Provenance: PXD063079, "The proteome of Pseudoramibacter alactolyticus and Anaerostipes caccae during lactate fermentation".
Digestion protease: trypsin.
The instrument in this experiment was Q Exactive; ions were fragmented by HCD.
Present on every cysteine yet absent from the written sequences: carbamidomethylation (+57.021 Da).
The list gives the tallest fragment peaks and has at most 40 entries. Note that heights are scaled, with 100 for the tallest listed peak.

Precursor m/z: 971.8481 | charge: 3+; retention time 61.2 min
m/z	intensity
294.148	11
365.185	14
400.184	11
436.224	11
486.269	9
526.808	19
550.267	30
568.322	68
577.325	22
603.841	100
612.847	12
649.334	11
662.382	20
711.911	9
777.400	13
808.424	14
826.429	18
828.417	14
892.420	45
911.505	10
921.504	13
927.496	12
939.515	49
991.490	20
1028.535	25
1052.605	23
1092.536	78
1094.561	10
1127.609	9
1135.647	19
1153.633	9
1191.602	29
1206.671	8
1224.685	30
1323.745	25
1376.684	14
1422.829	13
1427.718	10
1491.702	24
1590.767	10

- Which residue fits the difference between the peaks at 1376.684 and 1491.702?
  The peaks are 115.018 apart, matching aspartate (D) with residue mass 115.027.

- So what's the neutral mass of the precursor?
  2912.522 Da, which is the difference m/z − 1.00728 multiplied by 3.

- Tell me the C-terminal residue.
  Residue: lysine (K).

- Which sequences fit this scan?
  IPTPAGSTTILTAVVDGQVTVDQVNAAM(ox)K
Confidence in the match: confident
Close rivals: n/a

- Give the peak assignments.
  * 1092.536 = y_10
* 939.515 = b_10
* 892.420 = y_8
* 1224.685 = b_13
* 550.267 = y_5
* 1191.602 = y_11
* 1028.535 = y_10-CH4SO
* 1323.745 = b_14
* 1491.702 = y_14
* 1052.605 = b_11
* 991.490 = y_9
* 1135.647 = b_12-H2O
* 826.429 = b_9
* 365.185 = y_3
* 808.424 = b_9-H2O
* 828.417 = y_8-CH4SO
* 1376.684 = y_13
* 777.400 = y_7
* 1422.829 = b_15
* 921.504 = b_10-H2O
* 436.224 = y_4
* 400.184 = int. VDGQ
* 294.148 = y_2
* 649.334 = y_6
* 1427.718 = y_14-CH4SO
* 1590.767 = y_15
* 1153.633 = b_12
* 1127.609 = y_11-CH4SO
* 486.269 = y_5-CH4SO
* 1206.671 = b_13-H2O

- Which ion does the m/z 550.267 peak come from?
  That's y_5 at m/z 550.267, in other words the last 5 residues (NAAMK), charge 1+.